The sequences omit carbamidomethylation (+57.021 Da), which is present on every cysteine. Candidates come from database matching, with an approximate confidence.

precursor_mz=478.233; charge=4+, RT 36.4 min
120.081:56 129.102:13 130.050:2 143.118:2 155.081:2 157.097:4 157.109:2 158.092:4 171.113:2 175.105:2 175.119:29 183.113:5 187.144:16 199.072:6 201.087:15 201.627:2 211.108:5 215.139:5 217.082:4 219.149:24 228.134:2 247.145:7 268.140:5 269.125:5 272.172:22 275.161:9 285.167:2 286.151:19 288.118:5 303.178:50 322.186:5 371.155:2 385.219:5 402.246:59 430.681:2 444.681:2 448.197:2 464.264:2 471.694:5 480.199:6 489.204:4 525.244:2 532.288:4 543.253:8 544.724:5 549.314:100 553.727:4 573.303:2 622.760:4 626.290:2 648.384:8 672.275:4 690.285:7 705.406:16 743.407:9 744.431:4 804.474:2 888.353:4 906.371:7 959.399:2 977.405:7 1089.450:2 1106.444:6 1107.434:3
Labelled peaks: y1 +R = 175.119 | y2 +Q = 303.178 | y3 +V = 402.246 | y3^2 = 201.627 | y4 +F = 549.314 | y4^2 = 275.161 | y5 +V = 648.384 | y6 +G = 705.406 | y7 +V = 804.474 | b2 +ER = 286.151 | b4 +EQ = 543.253 | b5 +M(ox) = 690.285 | b7 +SE = 906.371 | b8 +A = 977.405 | b8^2 = 489.204 | b9 +E = 1106.444 | b9^2 = 553.727 | y1-H2O = 157.109 | y1-NH3 = 158.092 | y2-H2O = 285.167 | y3-NH3 = 385.219 | y4-NH3 = 532.288 | b2-H2O = 268.140 | b2-NH3 = 269.125 | b4-H2O = 525.244 | b5-CH4SO = 626.290 | b5-H2O = 672.275 | b7-H2O = 888.353 | b7-H2O^2 = 444.681 | b8-H2O = 959.399 | b8-H2O^2 = 480.199 | b9-H2O^2 = 544.724 | b11-H2O^2 = 622.760 | VG-CO internal = 129.102 | VG internal = 157.097 | SE-H2O internal = 199.072 | EA internal = 201.087 | SE internal = 217.082 | VF-CO internal = 219.149 | VQ internal = 228.134 | VF internal = 247.145 | SEA internal = 288.118 | immonium F = 120.081
Call: EREQM(ox)SEAEVGVFVQR, firm, 99%
Modified residues: oxidation on M5
Elemental formula: C79H128N24O29S
Cleavages seen: 12 of 15

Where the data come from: Sample source (organism): Homo sapiens. The digest was prepared with trypsin. The technique used to fragment the peptides was HCD.